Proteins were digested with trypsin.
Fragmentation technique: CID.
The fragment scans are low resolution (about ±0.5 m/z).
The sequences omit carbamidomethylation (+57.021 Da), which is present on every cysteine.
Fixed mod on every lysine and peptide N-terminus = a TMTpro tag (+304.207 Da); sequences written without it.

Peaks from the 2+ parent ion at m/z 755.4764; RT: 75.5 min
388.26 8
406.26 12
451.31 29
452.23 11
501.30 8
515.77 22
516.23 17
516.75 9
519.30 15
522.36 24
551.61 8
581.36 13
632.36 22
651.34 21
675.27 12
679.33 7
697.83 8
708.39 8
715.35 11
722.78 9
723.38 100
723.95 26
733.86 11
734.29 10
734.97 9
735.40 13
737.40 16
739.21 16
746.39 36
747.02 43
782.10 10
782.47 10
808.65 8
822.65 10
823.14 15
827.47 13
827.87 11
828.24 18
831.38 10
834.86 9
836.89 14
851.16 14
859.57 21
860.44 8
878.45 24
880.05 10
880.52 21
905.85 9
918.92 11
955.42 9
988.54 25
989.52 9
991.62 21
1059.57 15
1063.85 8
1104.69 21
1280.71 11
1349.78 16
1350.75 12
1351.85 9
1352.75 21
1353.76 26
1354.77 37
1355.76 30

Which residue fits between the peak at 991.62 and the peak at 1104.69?
It works out to 113.07, which fits leucine or isoleucine (L/I) (residue mass 113.08).

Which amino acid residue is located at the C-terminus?
Lysine, i.e. K.

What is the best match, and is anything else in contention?
TILNLEAK
Assignment confidence: 99%

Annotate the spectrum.
| m/z | ion |
|---|---|
| 406.26 | b1 |
| 451.31 | y1 |
| 452.23 | y1 13C |
| 501.30 | b2-H2O |
| 519.30 | b2 |
| 522.36 | y2 |
| 632.36 | b3 |
| 651.34 | y3 |
| 859.57 | b5 |
| 878.45 | y5 |
| 988.54 | b6 |
| 989.52 | b6 13C |
| 991.62 | y6 |
| 1059.57 | b7 |
| 1104.69 | y7 |